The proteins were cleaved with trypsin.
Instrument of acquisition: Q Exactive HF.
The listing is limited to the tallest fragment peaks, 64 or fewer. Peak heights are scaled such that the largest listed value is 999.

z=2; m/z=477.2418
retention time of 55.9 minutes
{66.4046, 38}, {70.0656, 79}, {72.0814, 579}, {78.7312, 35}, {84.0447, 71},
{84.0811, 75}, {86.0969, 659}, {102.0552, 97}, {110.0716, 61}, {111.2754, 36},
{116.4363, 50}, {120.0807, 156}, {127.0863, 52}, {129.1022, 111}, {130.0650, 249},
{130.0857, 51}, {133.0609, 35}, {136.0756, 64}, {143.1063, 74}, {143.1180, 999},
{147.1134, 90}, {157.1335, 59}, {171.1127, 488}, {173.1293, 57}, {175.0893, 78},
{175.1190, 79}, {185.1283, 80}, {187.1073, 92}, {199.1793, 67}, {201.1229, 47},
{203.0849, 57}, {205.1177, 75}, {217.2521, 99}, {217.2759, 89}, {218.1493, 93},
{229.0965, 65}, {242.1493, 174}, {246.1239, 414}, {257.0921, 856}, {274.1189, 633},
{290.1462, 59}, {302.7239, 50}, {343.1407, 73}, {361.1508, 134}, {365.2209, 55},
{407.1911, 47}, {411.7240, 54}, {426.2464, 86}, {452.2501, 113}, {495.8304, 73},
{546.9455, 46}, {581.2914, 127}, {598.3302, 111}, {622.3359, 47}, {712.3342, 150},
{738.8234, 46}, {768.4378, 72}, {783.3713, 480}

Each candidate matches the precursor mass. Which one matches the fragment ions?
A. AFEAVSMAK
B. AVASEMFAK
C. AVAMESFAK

Answer: C
b and y ions with a match: 2 for A, 7 for B and 9 for C.

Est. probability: 0.99
Ion assignments: 72.08: V immonium | 84.04: E-H2O immonium | 84.08: K-NH3 immonium | 102.06: E immonium | 120.08: F immonium | 129.10: y1-H2O | 130.09: y1-NH3 | 143.12: a2 | 147.11: y1 | 171.11: b2 | 201.12: y2-NH3 | 218.15: y2 | 242.15: b3 | 365.22: y3 | 452.25: y4 | 581.29: y5 | 712.33: y6 | 783.37: y7